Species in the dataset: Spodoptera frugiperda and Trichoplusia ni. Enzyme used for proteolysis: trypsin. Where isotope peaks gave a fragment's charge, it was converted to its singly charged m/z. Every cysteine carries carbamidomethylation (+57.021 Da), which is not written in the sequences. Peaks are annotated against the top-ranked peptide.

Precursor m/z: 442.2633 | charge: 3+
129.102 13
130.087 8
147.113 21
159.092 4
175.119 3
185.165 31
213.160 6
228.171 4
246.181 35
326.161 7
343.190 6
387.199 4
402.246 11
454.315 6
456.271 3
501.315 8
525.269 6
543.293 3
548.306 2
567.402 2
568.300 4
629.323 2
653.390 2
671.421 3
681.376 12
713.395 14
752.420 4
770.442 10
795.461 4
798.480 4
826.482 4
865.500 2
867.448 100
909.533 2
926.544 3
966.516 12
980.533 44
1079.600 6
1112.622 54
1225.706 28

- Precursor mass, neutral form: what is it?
  1323.768 Da, where the mass equals 3 times (m/z − 1.00728).

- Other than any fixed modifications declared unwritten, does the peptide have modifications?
  No, nothing to report.

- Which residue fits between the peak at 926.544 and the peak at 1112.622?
  The residue mass of tryptophan (W) is 186.079, which matches the gap of 186.078.

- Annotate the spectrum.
  m/z 129.102: y1-H2O
m/z 130.087: y1-NH3
m/z 147.113: y1
m/z 159.092: W immonium
m/z 185.165: a2
m/z 213.160: b2
m/z 228.171: y2-H2O
m/z 246.181: y2
m/z 343.190: internal WR
m/z 456.271: internal LWR
m/z 525.269: internal PQLAD
m/z 548.306: y9-NH3^2
m/z 568.300: internal WRPQ
m/z 770.442: y7
m/z 926.544: y8
m/z 1079.600: b9
m/z 1112.622: y9
m/z 1225.706: y10

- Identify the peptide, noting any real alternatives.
  VLWRPQLADVK
Confidence in the match: 0.99
Next best: -

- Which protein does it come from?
  Uncharacterized protein LOC113495719 (LOC113495719, A0A7E5VQ18, Trichoplusia ni), residues 106 to 116.

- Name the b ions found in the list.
  b2 and b9.